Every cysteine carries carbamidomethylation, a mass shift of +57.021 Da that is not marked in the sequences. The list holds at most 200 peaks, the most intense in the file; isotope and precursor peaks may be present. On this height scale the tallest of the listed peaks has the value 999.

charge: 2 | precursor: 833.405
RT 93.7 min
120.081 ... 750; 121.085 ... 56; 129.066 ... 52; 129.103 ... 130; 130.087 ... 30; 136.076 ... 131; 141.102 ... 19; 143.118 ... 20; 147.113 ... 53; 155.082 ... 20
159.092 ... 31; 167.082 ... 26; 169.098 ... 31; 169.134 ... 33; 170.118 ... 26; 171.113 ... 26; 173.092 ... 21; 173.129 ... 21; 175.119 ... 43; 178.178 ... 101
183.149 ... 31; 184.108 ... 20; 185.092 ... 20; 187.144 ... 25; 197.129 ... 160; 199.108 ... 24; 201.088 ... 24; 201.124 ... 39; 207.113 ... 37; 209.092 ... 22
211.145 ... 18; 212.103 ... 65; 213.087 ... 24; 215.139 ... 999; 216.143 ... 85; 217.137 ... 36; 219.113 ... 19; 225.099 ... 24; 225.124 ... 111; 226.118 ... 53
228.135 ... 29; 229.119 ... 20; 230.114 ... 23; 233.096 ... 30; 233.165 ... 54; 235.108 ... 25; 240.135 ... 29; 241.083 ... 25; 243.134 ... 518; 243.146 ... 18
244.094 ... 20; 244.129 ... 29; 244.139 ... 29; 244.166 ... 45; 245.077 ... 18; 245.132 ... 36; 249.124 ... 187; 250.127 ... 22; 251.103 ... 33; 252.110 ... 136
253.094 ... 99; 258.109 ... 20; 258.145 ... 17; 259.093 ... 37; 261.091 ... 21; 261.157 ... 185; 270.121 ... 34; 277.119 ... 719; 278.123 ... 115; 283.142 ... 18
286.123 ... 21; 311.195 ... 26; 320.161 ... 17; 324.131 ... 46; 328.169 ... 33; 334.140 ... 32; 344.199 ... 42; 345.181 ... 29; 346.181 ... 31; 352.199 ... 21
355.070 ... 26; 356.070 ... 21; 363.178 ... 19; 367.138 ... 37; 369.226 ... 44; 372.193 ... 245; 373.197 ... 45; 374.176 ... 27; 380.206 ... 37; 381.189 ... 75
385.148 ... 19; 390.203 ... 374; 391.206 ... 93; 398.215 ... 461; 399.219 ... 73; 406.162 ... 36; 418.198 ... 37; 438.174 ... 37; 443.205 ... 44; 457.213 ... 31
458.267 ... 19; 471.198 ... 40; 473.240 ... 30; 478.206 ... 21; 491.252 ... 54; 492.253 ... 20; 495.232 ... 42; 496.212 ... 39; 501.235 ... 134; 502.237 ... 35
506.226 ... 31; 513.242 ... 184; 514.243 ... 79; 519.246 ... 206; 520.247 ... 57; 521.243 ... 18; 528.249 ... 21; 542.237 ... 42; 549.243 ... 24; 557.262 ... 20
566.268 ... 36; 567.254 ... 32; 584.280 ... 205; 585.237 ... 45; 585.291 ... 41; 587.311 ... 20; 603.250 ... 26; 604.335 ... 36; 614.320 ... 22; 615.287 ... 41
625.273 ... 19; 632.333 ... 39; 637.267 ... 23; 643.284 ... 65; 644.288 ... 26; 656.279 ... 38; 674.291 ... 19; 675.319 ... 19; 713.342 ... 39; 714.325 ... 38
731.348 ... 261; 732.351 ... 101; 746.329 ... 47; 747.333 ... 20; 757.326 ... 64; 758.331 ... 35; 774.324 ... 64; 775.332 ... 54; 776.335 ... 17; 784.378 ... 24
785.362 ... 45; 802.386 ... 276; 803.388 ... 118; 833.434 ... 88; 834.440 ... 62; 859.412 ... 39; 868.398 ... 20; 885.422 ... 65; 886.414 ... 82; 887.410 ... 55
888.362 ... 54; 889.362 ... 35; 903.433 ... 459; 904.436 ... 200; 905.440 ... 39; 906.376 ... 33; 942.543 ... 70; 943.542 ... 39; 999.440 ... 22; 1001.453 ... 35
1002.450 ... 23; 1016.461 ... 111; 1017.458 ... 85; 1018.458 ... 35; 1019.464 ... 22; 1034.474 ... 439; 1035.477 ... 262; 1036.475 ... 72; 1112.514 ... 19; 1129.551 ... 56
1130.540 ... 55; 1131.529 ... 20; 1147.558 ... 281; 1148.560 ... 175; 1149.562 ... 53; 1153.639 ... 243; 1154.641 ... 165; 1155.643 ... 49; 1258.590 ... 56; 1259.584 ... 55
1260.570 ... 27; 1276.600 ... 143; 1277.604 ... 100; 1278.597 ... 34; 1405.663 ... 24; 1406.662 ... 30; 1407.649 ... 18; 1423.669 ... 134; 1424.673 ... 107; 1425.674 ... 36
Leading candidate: EIFELMTAFADHNK, 99%
Modifications: none | Chemical formula: C75H112N18O23S | Calculated monoisotopic mass: 1664.7868 Da | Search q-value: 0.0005 | Order taken from the database: E1-I2
Peaks accounted for: 147.113 is y1 +K, 261.157 is y2 +N, 398.215 is y3 +H, 513.242 is y4 +D, 584.280 is y5 +A, 731.348 is y6 +F, 802.386 is y7 +A, 903.433 is y8 +T, 1034.474 is y9 +M, 1147.558 is y10 +L, 1276.600 is y11 +E, 1423.669 is y12 +F, 243.134 is b2 +EI, 390.203 is b3 +F, 519.246 is b4 +E, 632.333 is b5 +L, 129.103 is y1-H2O, 130.087 is y1-NH3, 243.146 is y2-H2O, 244.129 is y2-NH3, 380.206 is y3-H2O, 381.189 is y3-NH3, 495.232 is y4-H2O, 496.212 is y4-NH3, 566.268 is y5-H2O, 567.254 is y5-NH3, 713.342 is y6-H2O, 714.325 is y6-NH3, 784.378 is y7-H2O, 785.362 is y7-NH3, 885.422 is y8-H2O, 886.414 is y8-NH3, 1016.461 is y9-H2O, 1129.551 is y10-H2O, 1130.540 is y10-NH3, 1258.590 is y11-H2O, 225.124 is b2-H2O, 372.193 is b3-H2O, 501.235 is b4-H2O, 614.320 is b5-H2O, 215.139 is a2, 491.252 is a4, 604.335 is a5, 155.082 is TA-H2O internal, 173.092 is TA internal, 217.137 is LM-CO internal, 219.113 is AF internal, 225.099 is DH-CO internal, 233.096 is MT internal, 245.132 is LM internal, 249.124 is FE-CO internal, 252.110 is HN internal, 253.094 is DH internal, 277.119 is FE internal, 320.161 is TAF internal, 324.131 is ADH internal, 328.169 is LMT-H2O internal, 334.140 is FAD internal, 346.181 is LMT internal, 367.138 is DHN internal, 374.176 is ELM internal, 438.174 is ADHN internal, 471.198 is FADH internal, 521.243 is FELM internal, 120.081 is immonium F, 121.085 is immonium F isotope, 216.143 is a2 isotope, 250.127 is FE-CO internal isotope, 278.123 is FE internal isotope, 373.197 is b3-H2O isotope, 391.206 is b3 isotope, 399.219 is y3 isotope, 492.253 is a4 isotope, 502.237 is b4-H2O isotope, 514.243 is y4 isotope, 520.247 is b4 isotope, 732.351 is y6 isotope, 803.388 is y7 isotope, 904.436 is y8 isotope, 905.440 is y8 2nd isotope, 1017.458 is y9-H2O isotope, 1018.458 is y9-H2O 2nd isotope, 1019.464 is y9-H2O 3rd isotope, 1035.477 is y9 isotope, 1036.475 is y9 2nd isotope, 1148.560 is y10 isotope, 1149.562 is y10 2nd isotope, 1259.584 is y11-H2O isotope, 1277.604 is y11 isotope, 1278.597 is y11 2nd isotope, 1424.673 is y12 isotope, 1425.674 is y12 2nd isotope

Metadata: Enzyme used for proteolysis: trypsin. How were the spectra acquired? On Orbitrap Fusion Lumos, using HCD.